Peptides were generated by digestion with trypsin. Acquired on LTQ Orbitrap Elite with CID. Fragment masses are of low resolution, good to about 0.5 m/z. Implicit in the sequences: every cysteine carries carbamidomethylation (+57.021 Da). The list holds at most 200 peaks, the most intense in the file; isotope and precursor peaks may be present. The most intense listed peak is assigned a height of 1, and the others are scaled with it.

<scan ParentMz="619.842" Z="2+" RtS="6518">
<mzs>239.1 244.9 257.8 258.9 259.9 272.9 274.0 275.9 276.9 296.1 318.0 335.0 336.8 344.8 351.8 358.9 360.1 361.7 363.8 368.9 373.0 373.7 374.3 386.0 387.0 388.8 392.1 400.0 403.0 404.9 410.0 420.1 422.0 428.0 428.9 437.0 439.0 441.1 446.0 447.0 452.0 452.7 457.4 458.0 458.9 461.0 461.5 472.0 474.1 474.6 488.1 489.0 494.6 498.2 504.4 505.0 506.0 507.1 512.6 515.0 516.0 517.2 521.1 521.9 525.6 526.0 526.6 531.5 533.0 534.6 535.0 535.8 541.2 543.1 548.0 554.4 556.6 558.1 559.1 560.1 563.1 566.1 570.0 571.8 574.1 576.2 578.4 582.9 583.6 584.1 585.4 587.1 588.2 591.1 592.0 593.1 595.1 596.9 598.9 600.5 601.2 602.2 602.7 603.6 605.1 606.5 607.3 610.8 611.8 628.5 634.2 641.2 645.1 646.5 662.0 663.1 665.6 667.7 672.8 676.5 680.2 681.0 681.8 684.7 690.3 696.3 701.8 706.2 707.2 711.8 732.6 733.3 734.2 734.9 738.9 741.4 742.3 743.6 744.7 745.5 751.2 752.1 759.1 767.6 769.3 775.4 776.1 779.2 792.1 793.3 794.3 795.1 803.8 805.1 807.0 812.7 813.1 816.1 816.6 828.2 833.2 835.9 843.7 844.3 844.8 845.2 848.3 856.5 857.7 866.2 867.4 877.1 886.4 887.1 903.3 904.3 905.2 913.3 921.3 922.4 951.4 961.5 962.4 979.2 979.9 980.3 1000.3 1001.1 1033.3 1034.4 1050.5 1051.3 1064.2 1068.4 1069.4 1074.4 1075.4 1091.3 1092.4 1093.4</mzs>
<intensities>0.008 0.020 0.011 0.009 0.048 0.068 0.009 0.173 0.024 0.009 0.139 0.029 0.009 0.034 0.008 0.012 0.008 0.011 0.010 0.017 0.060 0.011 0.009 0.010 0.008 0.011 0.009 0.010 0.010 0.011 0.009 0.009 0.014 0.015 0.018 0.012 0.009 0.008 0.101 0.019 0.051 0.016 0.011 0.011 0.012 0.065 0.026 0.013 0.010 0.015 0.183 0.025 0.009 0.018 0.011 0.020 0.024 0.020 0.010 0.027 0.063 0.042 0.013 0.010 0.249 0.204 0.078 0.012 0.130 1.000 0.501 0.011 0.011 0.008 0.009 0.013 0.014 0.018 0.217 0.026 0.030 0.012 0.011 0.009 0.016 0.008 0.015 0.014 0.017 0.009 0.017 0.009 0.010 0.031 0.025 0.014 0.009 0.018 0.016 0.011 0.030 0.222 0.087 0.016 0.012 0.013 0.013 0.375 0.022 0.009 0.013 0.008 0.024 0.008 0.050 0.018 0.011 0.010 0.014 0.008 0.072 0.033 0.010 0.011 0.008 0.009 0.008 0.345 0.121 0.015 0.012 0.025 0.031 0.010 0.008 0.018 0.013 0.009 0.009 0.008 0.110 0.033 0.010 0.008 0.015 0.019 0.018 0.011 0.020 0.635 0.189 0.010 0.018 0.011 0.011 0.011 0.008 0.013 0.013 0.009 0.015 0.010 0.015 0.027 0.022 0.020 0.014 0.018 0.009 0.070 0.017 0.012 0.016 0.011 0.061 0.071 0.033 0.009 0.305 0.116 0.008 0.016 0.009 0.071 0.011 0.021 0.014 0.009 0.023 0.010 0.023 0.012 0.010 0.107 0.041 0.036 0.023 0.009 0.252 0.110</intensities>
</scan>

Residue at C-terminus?
Lysine, symbol K.

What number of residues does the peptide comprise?
It has 11 residues.

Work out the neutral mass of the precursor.
Multiplying (m/z − 1.00728) by 2 gives a neutral mass of 1237.669 Da.

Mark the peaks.
y2 259.9
b3 318.0
y3 373.0
b4 446.0
b4 isotope 447.0
y4 488.1
y4 isotope 489.0
b5-H2O 515.0
b5-NH3 516.0
y9-H2O++ 525.6
b5 533.0
y9++ 534.6
y5 559.1
y5 isotope 560.1
y10++ 591.1
precursor-H2O++ 610.8
b6 680.2
b6 isotope 681.0
y6 706.2
y6 isotope 707.2
b7-H2O 733.3
b7-NH3 734.2
b7 751.2
b7 isotope 752.1
y7 793.3
y7 isotope 794.3
b8 866.2
b8 isotope 867.4
y8-H2O 903.3
y8-NH3 904.3
y8-NH3 isotope 905.2
y8 921.3
y8 isotope 922.4
b9 979.2
y9 1068.4
y9 isotope 1069.4
b10-H2O 1074.4
b10 1092.4
b10 isotope 1093.4

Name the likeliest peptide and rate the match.
GLFQSFADLLK 99%

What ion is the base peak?
At m/z 534.6 the ion is y9++, which denotes the last 9 residues (FQSFADLLK), charge 2+.

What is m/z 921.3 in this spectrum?
Assignment for m/z 921.3: y8, i.e. the last 8 residues (QSFADLLK), charge 1+.